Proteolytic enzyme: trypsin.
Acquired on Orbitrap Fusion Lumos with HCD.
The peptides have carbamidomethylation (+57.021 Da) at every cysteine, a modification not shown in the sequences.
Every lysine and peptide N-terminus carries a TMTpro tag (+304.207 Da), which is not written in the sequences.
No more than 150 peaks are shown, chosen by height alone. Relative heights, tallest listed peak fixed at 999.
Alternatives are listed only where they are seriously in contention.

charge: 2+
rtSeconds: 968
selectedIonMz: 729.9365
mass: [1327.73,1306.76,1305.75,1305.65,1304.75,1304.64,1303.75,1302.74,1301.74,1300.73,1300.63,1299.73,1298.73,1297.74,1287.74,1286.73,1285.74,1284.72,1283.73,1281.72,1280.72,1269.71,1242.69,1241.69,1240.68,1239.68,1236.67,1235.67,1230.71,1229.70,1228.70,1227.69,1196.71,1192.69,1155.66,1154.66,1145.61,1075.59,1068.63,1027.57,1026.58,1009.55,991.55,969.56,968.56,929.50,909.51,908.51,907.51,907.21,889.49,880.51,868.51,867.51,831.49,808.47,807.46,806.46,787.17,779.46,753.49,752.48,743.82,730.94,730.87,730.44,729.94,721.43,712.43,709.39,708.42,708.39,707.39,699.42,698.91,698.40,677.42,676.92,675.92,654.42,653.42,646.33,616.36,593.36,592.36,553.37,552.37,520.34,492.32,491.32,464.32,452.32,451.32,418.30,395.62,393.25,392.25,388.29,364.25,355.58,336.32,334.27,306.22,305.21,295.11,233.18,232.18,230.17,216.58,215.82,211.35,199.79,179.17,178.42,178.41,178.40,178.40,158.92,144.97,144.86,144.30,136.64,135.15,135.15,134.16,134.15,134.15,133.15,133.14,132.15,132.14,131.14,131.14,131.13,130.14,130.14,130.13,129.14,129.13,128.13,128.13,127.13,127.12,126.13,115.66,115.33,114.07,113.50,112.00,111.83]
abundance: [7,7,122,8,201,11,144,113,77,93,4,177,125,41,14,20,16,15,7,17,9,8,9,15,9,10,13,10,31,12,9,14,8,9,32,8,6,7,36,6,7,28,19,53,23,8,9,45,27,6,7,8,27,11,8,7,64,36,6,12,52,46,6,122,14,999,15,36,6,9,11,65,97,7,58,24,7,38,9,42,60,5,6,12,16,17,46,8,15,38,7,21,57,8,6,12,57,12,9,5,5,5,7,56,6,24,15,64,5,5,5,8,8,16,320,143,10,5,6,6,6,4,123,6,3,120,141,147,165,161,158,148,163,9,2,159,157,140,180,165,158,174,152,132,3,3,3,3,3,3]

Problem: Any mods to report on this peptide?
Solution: No.

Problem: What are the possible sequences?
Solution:
1. SVTDVTTK, probability 0.99

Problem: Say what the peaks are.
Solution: 129.13 [tag reporter] | 127.13 [tag reporter] | 133.14 [tag reporter] | 128.13 [tag reporter] | 131.14 [tag reporter] | 132.15 [tag reporter] | 130.14 [tag reporter] | 128.13 [tag reporter] | 132.14 [tag reporter] | 130.13 [tag reporter] | 127.12 [tag reporter] | 131.14 [tag reporter] | 133.15 [tag reporter] | 134.15 [tag reporter] | 129.14 [tag reporter] | 126.13 [tag reporter] | 135.15 [tag reporter] | 134.15 [tag reporter] | 707.39 [b4+] | 708.39 [b4+ 13C] | 653.42 [y3+] | 392.25 [b1+] | 451.32 [y1+] | 305.21 [tag ion] | 552.37 [y2+] | 752.48 [y4+] | 654.42 [y3+ 13C] | 491.32 [b2+] | 806.46 [b5+] | 907.51 [b6+] | 968.56 [y6+] | 452.32 [y1+ 13C] | 553.37 [y2+ 13C] | 592.36 [b3+] | 492.32 [b2+ 13C] | 729.94 [precursor++] | 393.25 [b1+ 13C] | 593.36 [b3+ 13C] | 867.51 [y5+] | 709.39 [b4+ 13C2] | 131.13 [tag reporter] | 364.25 [a1+] | 889.49 [b6-H2O+] | 306.22 [tag ion 13C] | 135.15 [tag reporter] | 134.16 [tag reporter] | 130.14 [tag reporter]

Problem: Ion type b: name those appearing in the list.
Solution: b1, b2, b3, b4, b5 and b6.

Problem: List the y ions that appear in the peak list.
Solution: y1, y2, y3, y4, y5 and y6.

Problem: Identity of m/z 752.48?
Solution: The peak at m/z 752.48 is the ion y4+, which here means the last 4 residues (VTTK), charge 1+.